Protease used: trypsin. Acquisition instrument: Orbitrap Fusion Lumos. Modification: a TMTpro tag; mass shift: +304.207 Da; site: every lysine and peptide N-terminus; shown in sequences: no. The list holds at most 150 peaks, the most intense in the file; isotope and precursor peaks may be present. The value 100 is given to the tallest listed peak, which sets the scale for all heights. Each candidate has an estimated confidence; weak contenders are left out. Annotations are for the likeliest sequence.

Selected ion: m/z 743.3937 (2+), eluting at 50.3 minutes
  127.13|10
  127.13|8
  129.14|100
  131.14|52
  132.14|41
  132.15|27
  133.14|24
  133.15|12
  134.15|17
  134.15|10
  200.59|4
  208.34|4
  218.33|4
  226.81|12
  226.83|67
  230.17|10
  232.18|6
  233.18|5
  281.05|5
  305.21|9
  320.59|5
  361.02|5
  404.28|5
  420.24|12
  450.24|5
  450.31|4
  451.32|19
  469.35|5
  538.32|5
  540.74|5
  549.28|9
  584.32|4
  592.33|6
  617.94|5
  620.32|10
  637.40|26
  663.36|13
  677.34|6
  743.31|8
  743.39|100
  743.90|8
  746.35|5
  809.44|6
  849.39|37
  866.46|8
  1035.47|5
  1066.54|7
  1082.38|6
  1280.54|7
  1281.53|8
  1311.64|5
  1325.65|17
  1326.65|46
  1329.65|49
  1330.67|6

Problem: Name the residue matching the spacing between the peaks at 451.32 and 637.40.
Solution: The gap is 186.08, which matches tryptophan (W), residue mass 186.08.

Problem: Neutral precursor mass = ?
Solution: A neutral mass of 1484.773 Da follows from (m/z − 1.00728) × 2.

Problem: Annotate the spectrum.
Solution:
129.14	reporter ion
743.39	p++
131.14	reporter ion
132.14	reporter ion
849.39	b6
132.15	reporter ion
637.40	y2
133.14	reporter ion
451.32	y1
134.15	reporter ion
133.15	reporter ion
420.24	b1
127.13	reporter ion
134.15	reporter ion
620.32	b3
549.28	b2
305.21	tag ion
127.13	reporter ion
743.90	p++ isotope
866.46	y5
1066.54	y7
809.44	y4
592.33	a3
677.34	b4
1035.47	b7

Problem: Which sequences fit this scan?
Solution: DEAGGN[+0.9840]WK (confident)

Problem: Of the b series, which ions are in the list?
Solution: b1, b2, b3, b4, b6 and b7.

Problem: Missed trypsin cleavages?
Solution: No missed cleavages.